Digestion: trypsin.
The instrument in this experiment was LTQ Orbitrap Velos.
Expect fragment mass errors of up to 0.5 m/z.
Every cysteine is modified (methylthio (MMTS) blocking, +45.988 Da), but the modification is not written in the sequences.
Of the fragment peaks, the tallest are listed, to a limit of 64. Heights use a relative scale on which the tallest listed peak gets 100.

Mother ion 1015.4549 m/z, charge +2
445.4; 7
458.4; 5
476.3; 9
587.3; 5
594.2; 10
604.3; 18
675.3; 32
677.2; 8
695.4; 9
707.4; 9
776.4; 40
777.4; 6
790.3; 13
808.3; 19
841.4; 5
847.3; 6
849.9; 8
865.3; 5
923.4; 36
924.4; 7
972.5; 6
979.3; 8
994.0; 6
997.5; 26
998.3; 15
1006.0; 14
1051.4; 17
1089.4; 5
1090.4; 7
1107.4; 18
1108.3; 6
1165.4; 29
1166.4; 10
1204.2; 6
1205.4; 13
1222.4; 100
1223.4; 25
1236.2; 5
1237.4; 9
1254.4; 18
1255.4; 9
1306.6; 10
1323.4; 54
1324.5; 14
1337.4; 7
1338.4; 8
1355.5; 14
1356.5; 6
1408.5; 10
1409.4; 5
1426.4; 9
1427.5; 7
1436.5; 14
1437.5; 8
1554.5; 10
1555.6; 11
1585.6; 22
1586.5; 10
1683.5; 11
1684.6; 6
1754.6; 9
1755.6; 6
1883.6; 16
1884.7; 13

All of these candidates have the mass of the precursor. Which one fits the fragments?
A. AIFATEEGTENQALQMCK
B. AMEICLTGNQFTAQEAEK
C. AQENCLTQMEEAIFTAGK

Option B.

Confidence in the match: 99%
Ion assignments: 476.3 [y4] | 587.3 [y5-NH3] | 594.2 [b5] | 604.3 [y5] | 675.3 [y6] | 707.4 [b6] | 776.4 [y7] | 777.4 [y7 isotope] | 790.3 [b7-H2O] | 808.3 [b7] | 847.3 [b8-H2O] | 849.9 [y15²⁺] | 865.3 [b8] | 923.4 [y8] | 924.4 [y8 isotope] | 979.3 [b9] | 1051.4 [y9] | 1089.4 [b10-H2O] | 1090.4 [b10-NH3] | 1107.4 [b10] | 1108.3 [b10 isotope] | 1165.4 [y10] | 1166.4 [y10 isotope] | 1205.4 [y11-NH3] | 1222.4 [y11] | 1223.4 [y11 isotope] | 1236.2 [b11-H2O] | 1237.4 [b11-NH3] | 1254.4 [b11] | 1255.4 [b11 isotope] | 1306.6 [y12-NH3] | 1323.4 [y12] | 1324.5 [y12 isotope] | 1337.4 [b12-H2O] | 1338.4 [b12-NH3] | 1355.5 [b12] | 1356.5 [b12 isotope] | 1408.5 [b13-H2O] | 1426.4 [b13] | 1427.5 [b13 isotope] | 1436.5 [y13] | 1437.5 [y13 isotope] | 1554.5 [b14] | 1555.6 [b14 isotope] | 1585.6 [y14] | 1586.5 [y14 isotope] | 1683.5 [b15] | 1684.6 [b15 isotope] | 1754.6 [b16] | 1755.6 [b16 isotope] | 1883.6 [b17] | 1884.7 [b17 isotope]